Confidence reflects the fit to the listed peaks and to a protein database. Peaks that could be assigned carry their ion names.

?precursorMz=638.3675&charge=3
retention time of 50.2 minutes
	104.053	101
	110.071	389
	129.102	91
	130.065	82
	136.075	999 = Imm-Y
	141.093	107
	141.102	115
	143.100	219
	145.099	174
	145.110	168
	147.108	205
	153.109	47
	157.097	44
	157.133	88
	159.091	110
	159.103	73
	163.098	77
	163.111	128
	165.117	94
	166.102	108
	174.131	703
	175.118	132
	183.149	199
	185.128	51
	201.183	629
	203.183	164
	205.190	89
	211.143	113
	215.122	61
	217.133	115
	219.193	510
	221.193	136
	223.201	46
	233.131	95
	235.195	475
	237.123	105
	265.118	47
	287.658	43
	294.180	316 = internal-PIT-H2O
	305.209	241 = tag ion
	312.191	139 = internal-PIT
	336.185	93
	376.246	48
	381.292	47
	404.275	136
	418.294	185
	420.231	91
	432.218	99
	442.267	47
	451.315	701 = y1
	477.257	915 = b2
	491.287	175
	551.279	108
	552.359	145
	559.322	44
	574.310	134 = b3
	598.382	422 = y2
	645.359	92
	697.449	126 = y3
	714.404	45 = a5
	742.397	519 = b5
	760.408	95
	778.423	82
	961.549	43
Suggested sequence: [+304.2054]-GDPPAPITYVFK[+304.2054] [99%]
Modified residues: an iTRAQ 8-plex tag on the N-terminus and an iTRAQ 8-plex tag on K12
Chemical formula: C77[13C]14H141N19[15N]2O23
Calculated mass: 1912.0920 Da
Precursor error: -5.9 ppm
Bond coverage: 6 of 11
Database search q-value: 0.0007
Neutral mass: 1912.081 Da

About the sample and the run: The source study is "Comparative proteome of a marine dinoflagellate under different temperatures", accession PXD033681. The origin of the sample is Prorocentrum donghaiense. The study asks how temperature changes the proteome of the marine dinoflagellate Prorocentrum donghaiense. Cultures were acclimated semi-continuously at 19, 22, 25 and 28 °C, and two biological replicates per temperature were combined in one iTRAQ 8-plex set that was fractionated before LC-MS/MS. Experimental condition: material: cells; medium: K medium in filtered seawater (30 psu); itraq mix: 19, 22, 25 and 28 °C, two biological replicates each. For digestion, trypsin was used. These are HCD spectra acquired on Q Exactive.